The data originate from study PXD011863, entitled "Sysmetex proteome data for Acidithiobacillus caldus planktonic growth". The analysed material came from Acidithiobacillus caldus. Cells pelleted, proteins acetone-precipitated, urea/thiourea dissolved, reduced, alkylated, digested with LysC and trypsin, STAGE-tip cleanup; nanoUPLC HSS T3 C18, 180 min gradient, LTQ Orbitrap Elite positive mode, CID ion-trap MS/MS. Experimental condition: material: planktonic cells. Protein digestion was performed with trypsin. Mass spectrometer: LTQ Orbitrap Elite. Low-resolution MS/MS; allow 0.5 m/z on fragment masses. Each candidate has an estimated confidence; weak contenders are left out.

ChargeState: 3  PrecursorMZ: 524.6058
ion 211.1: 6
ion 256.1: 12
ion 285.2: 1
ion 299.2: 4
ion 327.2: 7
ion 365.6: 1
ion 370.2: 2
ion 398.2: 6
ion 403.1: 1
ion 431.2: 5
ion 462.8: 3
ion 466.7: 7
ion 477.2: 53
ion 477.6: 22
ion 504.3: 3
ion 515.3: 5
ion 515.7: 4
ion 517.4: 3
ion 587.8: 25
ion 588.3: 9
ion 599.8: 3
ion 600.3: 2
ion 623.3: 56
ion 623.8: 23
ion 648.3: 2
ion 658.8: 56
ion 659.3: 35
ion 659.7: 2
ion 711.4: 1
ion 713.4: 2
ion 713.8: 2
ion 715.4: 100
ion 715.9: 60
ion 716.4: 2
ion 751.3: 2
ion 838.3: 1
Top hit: AALAALEAGRDDEAAK
Estimated confidence: near certain
Modifications: none
Molecular formula: C65H110N20O25
Theoretical neutral mass: 1570.7951 Da
Mass error: +0.3 ppm
Backbone bonds with an ion: 7 of 15
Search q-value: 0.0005
Observed mass: 1570.796 Da
Interpreted peaks: 256.1 b(3)+, 299.2 a(4)+, 327.2 b(4)+, 370.2 a(5)+, 398.2 b(5)+, 431.2 y(8)++, 462.8 b(10)++, 466.7 y(9)++, 477.2 y(14)+++, 515.3 y(5)-H2O+, 587.8 y(11)++, 623.3 y(12)++, 648.3 y(6)+, 658.8 y(13)++, 711.4 b(8)+, 715.4 y(14)++